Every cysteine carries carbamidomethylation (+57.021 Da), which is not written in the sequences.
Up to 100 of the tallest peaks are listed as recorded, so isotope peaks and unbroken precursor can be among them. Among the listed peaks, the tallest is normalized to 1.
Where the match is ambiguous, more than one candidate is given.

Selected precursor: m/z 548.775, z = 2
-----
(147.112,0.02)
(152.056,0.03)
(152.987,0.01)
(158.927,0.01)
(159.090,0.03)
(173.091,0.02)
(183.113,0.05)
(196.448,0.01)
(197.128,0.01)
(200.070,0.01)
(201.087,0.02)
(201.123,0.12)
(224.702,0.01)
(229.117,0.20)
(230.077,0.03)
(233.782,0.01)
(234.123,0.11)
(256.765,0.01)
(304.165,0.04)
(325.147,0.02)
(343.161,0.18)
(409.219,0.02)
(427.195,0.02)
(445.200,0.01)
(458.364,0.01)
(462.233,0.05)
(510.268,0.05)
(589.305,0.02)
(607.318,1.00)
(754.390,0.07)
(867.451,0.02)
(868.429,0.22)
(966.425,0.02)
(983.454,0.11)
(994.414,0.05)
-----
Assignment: LDNFPTFSR
Est. probability: 99%
Elemental formula: C50H73N13O15
Calculated mass: 1095.5349 Da
Matched intensity: 79%
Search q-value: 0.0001
From protein: Probable U2 small nuclear ribonucleoprotein A' (mog-2, Q9BLB6)
Position in protein: 57-65
Species: Caenorhabditis elegans
Measured neutral mass: 1095.535 Da
Explained peaks:
201.123 → a2
229.117 → b2
230.077 → internal DN
304.165 → y5^2
325.147 → b3-18
343.161 → b3
409.219 → y3
510.268 → y4
589.305 → y5-18
607.318 → y5
754.390 → y6
868.429 → y7
966.425 → y8-17
983.454 → y8

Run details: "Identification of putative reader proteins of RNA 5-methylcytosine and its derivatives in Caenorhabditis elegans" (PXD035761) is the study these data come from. The sample was sourced from Caenorhabditis elegans. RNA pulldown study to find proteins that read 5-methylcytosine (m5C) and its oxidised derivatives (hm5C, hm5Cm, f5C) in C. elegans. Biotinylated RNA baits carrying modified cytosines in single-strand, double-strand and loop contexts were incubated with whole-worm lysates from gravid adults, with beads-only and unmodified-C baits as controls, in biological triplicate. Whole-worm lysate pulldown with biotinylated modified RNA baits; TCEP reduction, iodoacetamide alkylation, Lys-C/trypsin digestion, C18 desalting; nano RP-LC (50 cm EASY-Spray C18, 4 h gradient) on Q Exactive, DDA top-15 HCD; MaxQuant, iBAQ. The peptides come from proteins digested with trypsin. Note that the instrument was Q Exactive. Peaks come from MaxQuant's processed lists, in which most multiply charged fragments are given as 1+.